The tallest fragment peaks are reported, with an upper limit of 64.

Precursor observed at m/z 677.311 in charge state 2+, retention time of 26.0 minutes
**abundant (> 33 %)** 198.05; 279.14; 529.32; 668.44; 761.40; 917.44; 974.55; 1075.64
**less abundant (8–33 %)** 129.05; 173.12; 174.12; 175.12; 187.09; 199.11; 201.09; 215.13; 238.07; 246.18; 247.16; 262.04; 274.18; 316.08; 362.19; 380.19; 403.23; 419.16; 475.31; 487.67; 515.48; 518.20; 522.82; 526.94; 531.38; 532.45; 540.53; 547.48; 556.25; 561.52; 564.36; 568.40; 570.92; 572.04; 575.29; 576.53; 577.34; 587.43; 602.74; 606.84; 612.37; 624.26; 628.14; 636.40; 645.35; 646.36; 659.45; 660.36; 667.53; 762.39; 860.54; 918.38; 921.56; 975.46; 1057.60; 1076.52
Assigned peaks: 175.12: y1, 274.18: y2, 403.23: y3, 531.38: y4, 660.36: y5, 761.40: y6, 860.54: y7, 917.44: y8, 974.55: y9, 1075.64: y10, 279.14: b2, 380.19: b3, 1057.60: y10-18, 529.32: y10-18(2+), 362.19: b3-18, 419.16: b4-18, 575.29: b6-18, 668.44: precursor-18(2+), 532.45: y4 M+1, 762.39: y6 M+1, 918.38: y8 M+1, 975.46: y9 M+1, 1076.52: y10 M+1
Likeliest peptide: MM[+15.9949]TGGVTEQEVR
ID confidence: moderate, 80%
Next best: M[+15.9949]MTGGVTEQEVR, very weak, 20%
Too few site-determining ions to place the modification firmly.
Measured neutral mass: 1352.607 Da

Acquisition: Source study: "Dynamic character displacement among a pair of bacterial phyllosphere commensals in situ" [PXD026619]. The study covers Rhizobium sp. Leaf68 and Sphingomonas sp. Leaf257. Cleavage enzyme: trypsin. Instrument and fragmentation method: Orbitrap Fusion, HCD. Fragment masses are of low resolution, good to about 0.5 m/z.